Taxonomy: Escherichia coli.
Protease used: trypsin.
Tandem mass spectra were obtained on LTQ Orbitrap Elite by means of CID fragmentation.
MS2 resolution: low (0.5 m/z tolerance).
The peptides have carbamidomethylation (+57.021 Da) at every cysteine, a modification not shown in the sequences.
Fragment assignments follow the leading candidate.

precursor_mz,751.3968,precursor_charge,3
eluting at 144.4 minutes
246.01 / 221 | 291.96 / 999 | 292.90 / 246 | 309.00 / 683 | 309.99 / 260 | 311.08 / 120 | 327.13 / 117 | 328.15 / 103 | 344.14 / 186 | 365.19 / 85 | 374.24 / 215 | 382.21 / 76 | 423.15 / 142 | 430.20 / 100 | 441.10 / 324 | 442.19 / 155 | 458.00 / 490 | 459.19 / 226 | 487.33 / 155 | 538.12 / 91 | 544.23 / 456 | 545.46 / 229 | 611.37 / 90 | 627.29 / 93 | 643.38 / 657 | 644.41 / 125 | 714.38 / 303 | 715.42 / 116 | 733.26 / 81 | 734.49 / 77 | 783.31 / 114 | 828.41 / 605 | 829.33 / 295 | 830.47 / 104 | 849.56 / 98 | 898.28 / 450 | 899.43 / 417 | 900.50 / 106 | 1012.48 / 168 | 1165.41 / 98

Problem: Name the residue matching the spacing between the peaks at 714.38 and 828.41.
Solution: With a residue mass of 114.04, asparagine (N) matches the gap of 114.03.

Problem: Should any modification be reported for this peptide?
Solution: No.

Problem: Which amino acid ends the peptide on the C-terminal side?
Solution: Lysine, i.e. K.

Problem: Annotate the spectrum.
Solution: 246.01 -> y2, 374.24 -> y4, 487.33 -> y5, 544.23 -> y6, 643.38 -> y7, 714.38 -> y8, 828.41 -> y9, 1012.48 -> y11, 849.56 -> y17++, 898.28 -> y18++, 327.13 -> b3, 458.00 -> b4, 309.00 -> b3-H2O, 441.10 -> b4-NH3, 538.12 -> b5-NH3, 644.41 -> y7 13C, 715.42 -> y8 13C, 829.33 -> y9 13C

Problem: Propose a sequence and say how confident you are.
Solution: NPDMPADELEKLANAVGIGAVK (prob. 99%)

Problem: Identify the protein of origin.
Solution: Arginine--tRNA ligase (argS, Q8XCH2), residues 409 to 430.

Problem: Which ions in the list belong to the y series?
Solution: y2, y4, y5, y6, y7, y8, y9, y11, y17 and y18.

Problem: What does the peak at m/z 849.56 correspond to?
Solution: The ion at m/z 849.56 is y17++, corresponding to the last 17 residues (ADELEKLANAVGIGAVK), charge 2+.